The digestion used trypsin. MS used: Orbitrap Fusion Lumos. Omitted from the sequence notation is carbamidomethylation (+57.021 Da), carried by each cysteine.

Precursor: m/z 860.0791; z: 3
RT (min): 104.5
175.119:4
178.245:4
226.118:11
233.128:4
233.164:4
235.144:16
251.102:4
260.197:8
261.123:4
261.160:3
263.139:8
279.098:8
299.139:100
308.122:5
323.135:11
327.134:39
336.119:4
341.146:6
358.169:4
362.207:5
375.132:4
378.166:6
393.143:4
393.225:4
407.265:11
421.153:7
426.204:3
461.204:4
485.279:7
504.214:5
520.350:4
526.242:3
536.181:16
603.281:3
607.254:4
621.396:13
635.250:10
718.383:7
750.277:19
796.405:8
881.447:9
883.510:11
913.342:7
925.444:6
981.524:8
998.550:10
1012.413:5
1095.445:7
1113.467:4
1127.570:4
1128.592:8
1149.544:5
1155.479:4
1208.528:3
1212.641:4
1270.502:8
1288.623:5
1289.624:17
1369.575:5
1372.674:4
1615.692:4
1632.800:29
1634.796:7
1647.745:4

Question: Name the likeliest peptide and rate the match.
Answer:
1. YYVYDNKPYCDVDYVTLFLK (very high)

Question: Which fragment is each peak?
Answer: 233.128 -> internal-PY-CO, 233.164 -> internal-LF-CO, 235.144 -> internal-YV-CO, 251.102 -> internal-YD-CO, 260.197 -> y(2), 261.123 -> internal-PY, 261.160 -> internal-LF, 263.139 -> internal-YV, 279.098 -> internal-YD, 299.139 -> a(2), 327.134 -> b(2), 358.169 -> internal-DNK, 362.207 -> internal-TLF, 375.132 -> internal-CDV, 378.166 -> internal-VYD, 393.143 -> internal-YDN, 407.265 -> y(3), 421.153 -> internal-PYC, 426.204 -> b(3), 520.350 -> y(4), 536.181 -> internal-PYCD, 621.396 -> y(5), 635.250 -> internal-PYCDV, 750.277 -> internal-PYCDVD, 981.524 -> y(8)-NH3, 998.550 -> y(8), 1212.641 -> y(10), 1372.674 -> y(11), 1632.800 -> y(13)